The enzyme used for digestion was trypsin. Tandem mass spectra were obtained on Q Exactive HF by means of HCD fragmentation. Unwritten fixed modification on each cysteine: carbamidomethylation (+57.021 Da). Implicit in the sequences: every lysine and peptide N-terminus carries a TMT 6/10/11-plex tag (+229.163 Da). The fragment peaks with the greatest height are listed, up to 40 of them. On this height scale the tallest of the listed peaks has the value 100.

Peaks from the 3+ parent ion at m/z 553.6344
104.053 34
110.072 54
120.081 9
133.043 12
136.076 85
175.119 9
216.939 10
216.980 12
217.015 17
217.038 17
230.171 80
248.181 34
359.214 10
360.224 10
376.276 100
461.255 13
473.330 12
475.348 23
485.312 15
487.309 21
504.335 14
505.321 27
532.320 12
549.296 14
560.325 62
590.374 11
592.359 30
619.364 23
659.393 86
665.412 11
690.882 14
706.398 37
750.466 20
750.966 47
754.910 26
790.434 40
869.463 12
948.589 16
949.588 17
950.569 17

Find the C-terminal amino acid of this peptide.
Lysine, K.

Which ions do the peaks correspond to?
{"Imm-M": 104.053, "Imm-Y": 136.076, "cleaved tag": 230.171, "y1": 376.276, "b3": 461.255, "y2-H2O": 487.309, "y2": 505.321, "b4": 560.325, "y3": 619.364, "b5": 659.393, "y4": 706.398, "b6": 790.434, "y5": 869.463}

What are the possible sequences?
GSSVVMYSNEK
Reliability: 99%

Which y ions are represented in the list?
y1, y2, y3, y4 and y5.

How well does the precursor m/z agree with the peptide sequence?
Taking 553.6323 as the calculated m/z, the error equals +3.8 ppm.

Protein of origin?
Sphingosine-1-phosphate lyase 1 (Sgpl1, Q8CHN6), residues 360 to 370.

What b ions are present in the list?
b3, b4, b5 and b6.